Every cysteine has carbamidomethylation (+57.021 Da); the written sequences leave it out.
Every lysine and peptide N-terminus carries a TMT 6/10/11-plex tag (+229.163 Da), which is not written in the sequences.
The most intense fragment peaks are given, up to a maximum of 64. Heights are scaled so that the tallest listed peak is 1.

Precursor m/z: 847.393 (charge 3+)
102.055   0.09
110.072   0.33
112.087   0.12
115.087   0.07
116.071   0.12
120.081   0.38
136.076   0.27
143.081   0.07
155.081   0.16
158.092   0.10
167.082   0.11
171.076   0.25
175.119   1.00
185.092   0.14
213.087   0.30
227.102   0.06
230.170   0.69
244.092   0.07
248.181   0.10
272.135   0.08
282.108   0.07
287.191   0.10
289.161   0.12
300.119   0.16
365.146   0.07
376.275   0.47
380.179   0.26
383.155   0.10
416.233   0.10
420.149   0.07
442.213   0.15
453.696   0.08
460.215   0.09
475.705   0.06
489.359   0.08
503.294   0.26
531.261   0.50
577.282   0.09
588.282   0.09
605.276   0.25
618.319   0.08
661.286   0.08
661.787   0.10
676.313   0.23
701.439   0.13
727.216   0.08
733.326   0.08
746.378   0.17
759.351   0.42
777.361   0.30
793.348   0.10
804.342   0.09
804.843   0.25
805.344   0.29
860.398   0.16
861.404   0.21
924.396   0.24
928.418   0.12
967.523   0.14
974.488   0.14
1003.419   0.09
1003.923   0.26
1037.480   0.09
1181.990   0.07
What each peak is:
y1: 175.119
y2: 289.161
y4: 503.294
y5: 618.319
y6: 746.378
y7: 861.404
y8: 974.488
b2: 442.213
b3: 605.276
b4: 676.313
b5: 777.361
b6: 924.396
b7: 1037.480
y1-NH3: 158.092
y2-NH3: 272.135
b5-H2O: 759.351
b6-CH4SO: 860.398
a3: 577.282
internal PDS-H2O: 282.108
internal PDS: 300.119
E immonium: 102.055
R-NH3 immonium: 112.087
Y immonium: 136.076
whole tag: 230.170
Proposed peptides:
  N[Ammonia-loss]DYATM[Oxidation]LPDSTEIDQDTINR (leaning)
Neutral mass: 2539.157 Da

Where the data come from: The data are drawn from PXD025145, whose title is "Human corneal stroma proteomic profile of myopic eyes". Organism: Homo sapiens. Proteins were cut into peptides with trypsin. The mass spectrometer used was Q Exactive, with HCD as the fragmentation method.